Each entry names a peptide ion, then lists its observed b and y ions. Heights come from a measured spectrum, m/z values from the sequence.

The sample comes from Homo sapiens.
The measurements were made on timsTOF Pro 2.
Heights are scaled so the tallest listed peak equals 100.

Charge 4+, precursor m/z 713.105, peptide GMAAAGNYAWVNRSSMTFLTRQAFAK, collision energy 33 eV
260.1064 43.0 "b3";
331.1435 74.1 "b4";
365.2183 87.4 "y3";
402.1806 24.4 "b5";
459.2020 37.8 "b6";
657.3553 80.0 "y11^2";
879.4594 30.4 "y15^2";
928.9936 45.9 "y16^2";
934.5469 40.7 "y8";
1022.0333 67.4 "y17^2";
1057.5519 100.0 "y18^2";
1081.6152 53.3 "y9";
1139.0835 71.9 "y19^2";
1260.1343 46.7 "y22^2"

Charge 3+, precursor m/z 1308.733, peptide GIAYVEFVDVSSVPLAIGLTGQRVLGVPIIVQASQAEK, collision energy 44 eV
504.2816 93.7 "b5";
780.3926 55.9 "b7";
879.4611 37.8 "b8";
994.4880 37.8 "b9";
1082.6261 75.6 "y21^2";
1093.5564 7.1 "b10";
1279.7550 81.1 "y25^2";
1329.2893 100.0 "y26^2";
1366.6890 39.4 "b13";
1371.2655 63.0 "b27^2";
1372.8053 64.6 "y27^2";
1416.3213 51.2 "y28^2";
1523.3690 43.3 "y30^2";
1646.4395 29.9 "y32^2"

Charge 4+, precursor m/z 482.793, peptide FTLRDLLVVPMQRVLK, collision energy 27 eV
387.7364 67.1 "y6^2";
436.2628 39.6 "y7^2";
485.7970 100.0 "y8^2";
633.3355 86.6 "b5";
643.4250 29.3 "y5";
746.4196 45.1 "b6";
774.4655 35.4 "y6";
859.5036 26.8 "b7";
871.5182 50.0 "y7";
958.5720 49.4 "b8";
970.5866 64.0 "y8"

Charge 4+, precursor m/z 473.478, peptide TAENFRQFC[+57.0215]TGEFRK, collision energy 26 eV
369.2007 67.7 "y6^2";
416.1776 41.1 "b4";
424.2065 49.2 "b7^2";
449.2160 35.9 "y7^2";
450.2823 56.4 "y3";
497.7407 36.3 "b8^2";
563.2460 17.3 "b5";
579.3250 41.9 "y4";
636.3464 69.8 "y5";
664.8300 50.8 "y10^2";
719.3471 22.2 "b6";
737.3940 90.7 "y6";
738.3643 100.0 "y11^2";
795.3857 46.4 "y12^2";
847.4057 23.8 "b7";
897.4247 61.7 "y7";
1044.4932 5.2 "y8";
1154.5048 19.8 "b9";
1172.5518 14.1 "y9"

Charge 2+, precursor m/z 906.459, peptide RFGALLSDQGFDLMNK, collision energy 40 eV
392.1962 57.1 "y3";
432.2354 61.7 "b4";
505.2803 51.9 "y4";
658.4035 31.6 "b6";
860.4625 100.0 "b8";
952.4557 31.6 "y8";
1307.6378 60.9 "b12";
1420.7219 40.6 "b13"

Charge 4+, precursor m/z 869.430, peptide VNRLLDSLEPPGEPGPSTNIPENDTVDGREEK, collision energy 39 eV
399.7271 79.3 "b7^2";
467.2354 5.0 "y8^2";
483.3038 39.7 "b4";
569.3168 53.1 "b10^2";
596.3879 60.4 "b5";
618.3206 57.0 "y5";
694.8181 66.5 "y12^2";
710.8752 92.7 "b13^2";
711.4148 36.9 "b6";
733.3475 43.0 "y6";
759.4016 81.0 "b14^2";
798.4468 67.0 "b7";
832.4159 48.0 "y7";
911.5309 33.5 "b8";
933.4636 13.4 "y8";
979.4585 54.7 "y18^2";
1027.9849 68.2 "y19^2";
1040.5735 83.3 "b9";
1092.5062 88.3 "y20^2";
1121.0170 57.0 "y21^2";
1169.5433 100.0 "y22^2";
1218.0697 44.7 "y23^2";
1388.6288 25.1 "y12";
1420.7430 89.4 "b13"

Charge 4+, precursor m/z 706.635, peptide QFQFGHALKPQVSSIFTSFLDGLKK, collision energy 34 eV
275.2078 38.5 "y2";
276.1343 35.7 "b2";
388.2918 30.9 "y3";
404.1928 24.7 "b3";
410.7500 35.7 "y7^2";
445.3133 22.3 "y4";
454.2660 49.1 "y8^2";
551.2612 25.4 "b4";
560.3402 55.0 "y5";
578.3240 40.2 "y10^2";
608.2827 8.2 "b5";
634.8661 45.0 "y11^2";
673.4243 78.4 "y6";
691.3724 46.4 "b12^2";
745.3416 35.1 "b6";
771.4323 44.7 "y14^2";
778.4044 28.2 "b14^2";
816.3787 20.3 "b7";
820.4927 100.0 "y7";
834.9465 44.3 "b15^2";
835.4616 28.9 "y15^2";
883.9880 32.6 "y16^2";
907.5247 69.8 "y8";
908.4807 40.9 "b16^2";
929.4628 38.5 "b8";
948.0355 3.1 "y17^2";
959.0045 3.1 "b17^2";
1002.5205 26.5 "b18^2";
1008.5724 53.3 "y9";
1040.0961 29.6 "y19^2";
1057.5577 24.4 "b9";
1076.0547 29.6 "b19^2";
1155.6409 23.7 "y10";
1190.1102 6.2 "b21^2";
1218.6210 26.5 "b22^2";
1442.7889 14.8 "y13"

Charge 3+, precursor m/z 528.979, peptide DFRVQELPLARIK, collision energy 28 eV
263.1026 17.7 "b2";
323.6690 28.3 "b5^2";
349.2396 29.2 "y6^2";
388.1903 39.0 "b6^2";
405.7816 24.6 "y7^2";
419.2037 19.1 "b3";
444.7323 29.3 "b7^2";
487.3351 15.3 "y4";
518.2722 11.3 "b4";
600.4191 60.5 "y5";
646.3307 30.2 "b5";
663.3699 16.2 "b11^2";
697.4719 100.0 "y6";
719.9119 18.6 "b12^2";
775.3734 40.6 "b6";
810.5560 9.9 "y7";
888.4574 32.9 "b7";
939.5986 6.4 "y8"

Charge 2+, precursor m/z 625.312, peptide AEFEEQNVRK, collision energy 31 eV
348.1554 86.2 "b3";
477.1980 85.0 "b4";
516.3253 98.7 "y4";
644.3839 100.0 "y5";
773.4265 61.2 "y6";
902.4690 45.0 "y7";
1049.5375 73.7 "y8";
1103.5116 42.5 "b9"

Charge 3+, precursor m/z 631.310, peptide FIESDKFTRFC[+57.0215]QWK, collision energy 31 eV
261.1598 23.4 "b2";
333.1921 31.6 "y2";
461.2507 25.5 "y3";
462.7291 35.5 "y6^2";
477.2344 43.2 "b4";
586.7871 35.5 "y8^2";
592.2613 2.9 "b5";
650.8346 26.6 "y9^2";
708.3481 26.0 "y10^2";
716.3399 27.6 "b11^2";
751.8641 36.8 "y11^2";
768.3497 22.4 "y5";
816.3854 100.0 "y12^2";
867.4247 17.6 "b7";
872.9274 31.1 "y13^2";
873.4089 14.2 "b13^2";
1025.4985 11.6 "y7";
1172.5670 14.5 "y8";
1431.6726 4.7 "b11"